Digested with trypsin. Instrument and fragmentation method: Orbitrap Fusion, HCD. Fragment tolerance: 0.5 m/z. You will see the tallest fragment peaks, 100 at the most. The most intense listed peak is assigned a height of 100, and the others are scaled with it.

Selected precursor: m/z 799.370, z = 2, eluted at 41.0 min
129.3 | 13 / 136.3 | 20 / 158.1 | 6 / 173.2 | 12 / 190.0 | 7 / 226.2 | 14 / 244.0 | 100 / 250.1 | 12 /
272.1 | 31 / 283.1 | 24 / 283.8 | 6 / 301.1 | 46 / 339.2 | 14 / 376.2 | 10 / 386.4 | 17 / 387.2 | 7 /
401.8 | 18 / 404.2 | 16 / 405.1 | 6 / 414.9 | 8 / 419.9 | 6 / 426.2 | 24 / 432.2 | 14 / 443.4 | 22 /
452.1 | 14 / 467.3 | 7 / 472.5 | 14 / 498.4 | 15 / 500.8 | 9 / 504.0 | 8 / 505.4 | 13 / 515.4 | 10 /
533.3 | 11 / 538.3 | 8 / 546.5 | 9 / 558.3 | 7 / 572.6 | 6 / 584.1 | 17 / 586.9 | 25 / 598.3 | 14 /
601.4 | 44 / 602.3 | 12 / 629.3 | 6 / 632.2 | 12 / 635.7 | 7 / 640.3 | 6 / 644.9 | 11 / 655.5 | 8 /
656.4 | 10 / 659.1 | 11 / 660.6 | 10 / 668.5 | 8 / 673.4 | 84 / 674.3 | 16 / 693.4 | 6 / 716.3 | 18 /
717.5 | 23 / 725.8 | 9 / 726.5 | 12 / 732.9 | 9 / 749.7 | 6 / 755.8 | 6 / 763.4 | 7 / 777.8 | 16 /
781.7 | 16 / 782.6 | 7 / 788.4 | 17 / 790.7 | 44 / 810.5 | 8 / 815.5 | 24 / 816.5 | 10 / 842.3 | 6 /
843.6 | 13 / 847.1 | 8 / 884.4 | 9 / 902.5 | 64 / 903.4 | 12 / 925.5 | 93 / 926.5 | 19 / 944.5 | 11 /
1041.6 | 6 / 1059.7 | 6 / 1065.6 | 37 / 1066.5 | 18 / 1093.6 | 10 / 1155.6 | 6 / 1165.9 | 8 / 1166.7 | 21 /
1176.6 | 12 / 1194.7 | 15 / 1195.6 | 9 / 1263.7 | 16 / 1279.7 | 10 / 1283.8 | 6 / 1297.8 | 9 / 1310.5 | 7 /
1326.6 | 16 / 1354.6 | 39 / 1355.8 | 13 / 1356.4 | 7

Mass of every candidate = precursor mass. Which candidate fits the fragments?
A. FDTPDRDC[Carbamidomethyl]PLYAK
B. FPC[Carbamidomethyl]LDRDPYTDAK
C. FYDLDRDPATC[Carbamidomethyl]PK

C
How many b and y ions match? 6 for A, 4 for B and 17 for C.

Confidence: 0.99
Identified fragments: y2 (244.0), y3 (404.2), y4 (505.4), y6 (673.4), y7 (788.4), y8 (944.5), y10++ (586.9), y12++ (725.8), b3 (426.2), b6 (810.5), b7 (925.5), b9 (1093.6), b10 (1194.7), b11 (1354.6), y2-H2O (226.2), y5-H2O (558.3), y6-H2O (655.5), y9-H2O (1041.6), y10-NH3 (1155.6), b10-H2O (1176.6), a2 (283.1), a11 (1326.6), p-H2O++ (790.7), y3 13C (405.1), y6 13C (674.3), b10 13C (1195.6), b11 13C (1355.8)